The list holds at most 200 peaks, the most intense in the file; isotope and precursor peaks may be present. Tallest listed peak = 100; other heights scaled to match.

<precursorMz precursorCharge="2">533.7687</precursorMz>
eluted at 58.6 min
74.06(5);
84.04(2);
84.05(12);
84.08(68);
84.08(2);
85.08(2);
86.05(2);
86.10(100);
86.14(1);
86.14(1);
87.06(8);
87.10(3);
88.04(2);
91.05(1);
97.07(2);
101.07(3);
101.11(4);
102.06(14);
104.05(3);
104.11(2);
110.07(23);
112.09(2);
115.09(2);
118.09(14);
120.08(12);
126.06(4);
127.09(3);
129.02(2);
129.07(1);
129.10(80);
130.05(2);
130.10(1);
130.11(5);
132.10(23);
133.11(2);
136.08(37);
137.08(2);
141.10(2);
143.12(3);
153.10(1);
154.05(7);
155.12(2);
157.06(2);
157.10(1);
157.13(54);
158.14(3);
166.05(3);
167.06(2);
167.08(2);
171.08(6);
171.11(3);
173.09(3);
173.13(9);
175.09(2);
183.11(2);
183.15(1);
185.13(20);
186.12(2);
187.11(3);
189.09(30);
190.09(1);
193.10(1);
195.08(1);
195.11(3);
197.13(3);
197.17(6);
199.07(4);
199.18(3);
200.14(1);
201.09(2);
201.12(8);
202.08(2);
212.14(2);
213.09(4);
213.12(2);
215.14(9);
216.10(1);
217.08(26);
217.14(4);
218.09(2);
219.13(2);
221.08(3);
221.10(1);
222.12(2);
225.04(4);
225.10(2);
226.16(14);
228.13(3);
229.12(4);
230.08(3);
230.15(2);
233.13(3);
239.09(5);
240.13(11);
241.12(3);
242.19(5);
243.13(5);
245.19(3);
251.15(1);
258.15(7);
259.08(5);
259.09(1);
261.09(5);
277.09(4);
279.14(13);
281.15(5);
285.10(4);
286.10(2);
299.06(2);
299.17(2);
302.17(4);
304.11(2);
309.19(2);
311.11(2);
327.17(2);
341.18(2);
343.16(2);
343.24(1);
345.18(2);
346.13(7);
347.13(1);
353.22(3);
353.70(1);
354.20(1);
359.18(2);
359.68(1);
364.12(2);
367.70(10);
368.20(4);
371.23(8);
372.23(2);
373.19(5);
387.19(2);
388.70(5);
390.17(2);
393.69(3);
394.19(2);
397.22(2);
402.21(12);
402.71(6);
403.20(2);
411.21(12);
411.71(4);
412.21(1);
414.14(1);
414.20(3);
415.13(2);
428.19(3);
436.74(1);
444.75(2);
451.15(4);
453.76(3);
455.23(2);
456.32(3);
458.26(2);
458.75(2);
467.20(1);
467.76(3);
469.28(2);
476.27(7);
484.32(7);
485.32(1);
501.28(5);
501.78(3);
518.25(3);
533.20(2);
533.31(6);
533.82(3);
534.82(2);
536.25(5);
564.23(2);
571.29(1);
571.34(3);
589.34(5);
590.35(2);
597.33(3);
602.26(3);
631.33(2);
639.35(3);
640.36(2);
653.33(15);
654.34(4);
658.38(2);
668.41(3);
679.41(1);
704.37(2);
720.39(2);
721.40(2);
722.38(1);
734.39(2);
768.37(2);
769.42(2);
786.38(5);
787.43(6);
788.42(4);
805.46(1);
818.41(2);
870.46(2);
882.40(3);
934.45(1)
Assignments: 118.09 y1 +V; 281.15 y2 +Y; 428.19 y3 +M[+15.9949]; 653.33 y5 +PK; 327.17 y5++; 768.37 y6 +D; 882.40 y7 +N; 185.13 b2 +AL; 299.17 b3 +N; 414.20 b4 +D; 639.35 b6 +PK; 786.38 b7 +M[+15.9949]; 393.69 b7++; 818.41 y7-CH4SO; 722.38 b7-CH4SO; 157.13 a2; 341.18 internal DPK; 343.16 internal LND; 373.19 internal PKM[+15.9949]; 455.23 internal NDPK; 536.25 internal PKM[+15.9949]Y; 84.08 immonium K-NH3; 86.10 immonium L/I; 87.06 immonium N; 88.04 immonium D; 101.11 immonium K; 104.05 immonium M; 136.08 immonium Y; 85.08 immonium K-NH3 iso1; 137.08 immonium Y iso1; 158.14 a2 iso1; 394.19 b7++ iso1; 654.34 y5 iso1
Possible identities:
  ALNDPKM[+15.9949]YV	very strong
Modified residues: oxidation on M7
Chemical formula: C47H75N11O15S
Precursor error: +6.0 ppm
Backbone bonds with an ion: 6 of 8
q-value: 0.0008
Stretches of unproven order: A1-L2, P5-K6

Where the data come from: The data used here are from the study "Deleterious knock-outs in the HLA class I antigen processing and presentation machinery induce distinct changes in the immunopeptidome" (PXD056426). The biological source of the sample is Homo sapiens. Take into account that no protease digestion was applied to these peptides. Fragmentation: HCD; instrument: Q Exactive HF.